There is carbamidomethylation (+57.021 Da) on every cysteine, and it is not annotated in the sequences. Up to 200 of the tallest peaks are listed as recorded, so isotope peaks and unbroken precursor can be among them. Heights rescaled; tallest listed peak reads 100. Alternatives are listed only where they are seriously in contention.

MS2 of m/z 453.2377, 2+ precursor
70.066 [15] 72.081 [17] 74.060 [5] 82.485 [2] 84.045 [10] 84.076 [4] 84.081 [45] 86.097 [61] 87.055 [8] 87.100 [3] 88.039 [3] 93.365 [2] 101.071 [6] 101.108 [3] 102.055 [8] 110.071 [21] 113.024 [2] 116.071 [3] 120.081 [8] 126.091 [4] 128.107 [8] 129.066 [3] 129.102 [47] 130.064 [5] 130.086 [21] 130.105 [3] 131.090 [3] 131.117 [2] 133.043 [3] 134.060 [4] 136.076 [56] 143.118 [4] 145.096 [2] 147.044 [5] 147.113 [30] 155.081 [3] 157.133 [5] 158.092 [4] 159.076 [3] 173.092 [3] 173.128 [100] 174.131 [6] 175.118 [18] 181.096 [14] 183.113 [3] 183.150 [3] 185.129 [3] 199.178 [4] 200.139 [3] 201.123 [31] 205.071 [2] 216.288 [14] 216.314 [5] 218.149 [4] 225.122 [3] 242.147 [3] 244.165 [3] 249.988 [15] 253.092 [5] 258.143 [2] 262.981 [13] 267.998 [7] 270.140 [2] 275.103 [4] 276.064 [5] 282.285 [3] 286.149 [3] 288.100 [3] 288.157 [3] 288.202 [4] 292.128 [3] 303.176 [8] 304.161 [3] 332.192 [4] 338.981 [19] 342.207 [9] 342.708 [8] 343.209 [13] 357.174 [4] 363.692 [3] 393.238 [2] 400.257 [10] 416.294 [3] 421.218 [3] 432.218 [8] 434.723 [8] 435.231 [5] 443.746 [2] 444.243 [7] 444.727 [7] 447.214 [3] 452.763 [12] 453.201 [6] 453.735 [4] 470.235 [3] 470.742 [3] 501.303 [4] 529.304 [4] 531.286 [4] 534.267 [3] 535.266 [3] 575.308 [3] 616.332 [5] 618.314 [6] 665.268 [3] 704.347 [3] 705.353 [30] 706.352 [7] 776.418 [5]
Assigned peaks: imm. V = 72.081 | imm. E-H2O = 84.045 | imm. L/I = 86.097 | imm. L/I isotope = 87.100 | imm. Q = 101.071 | imm. E = 102.055 | y1-NH3 = 158.092 | a2 = 173.128 | a2 isotope = 174.131 | y1 = 175.118 | b2-H2O = 183.113 | b2 = 201.123 | y2-NH3 = 286.149 | b3 = 288.157 | y2 = 303.176 | b4-H2O = 357.174 | y3 = 432.218 | precursor-NH3 2+ = 444.727 | y4 = 531.286 | y5 = 618.314 | y6 = 705.353 | y6 isotope = 706.352
Match: SLSSVEQR (prob. 99%)
Calculated monoisotopic mass: 904.4614 Da
Share of listed intensity explained: 36%
Bonds covered: 6 of 7
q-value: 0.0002
Protein match: Apoptosis facilitator Bcl-2-like protein 14 (Bcl2l14, Q9CPT0)
Protein positions: 137-144
Neutral mass: 904.461 Da

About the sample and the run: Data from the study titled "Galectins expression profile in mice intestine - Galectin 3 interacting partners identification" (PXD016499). Organism of origin: Mus musculus. Proteins were subjected to digestion with trypsin. Ion dissociation was performed by HCD.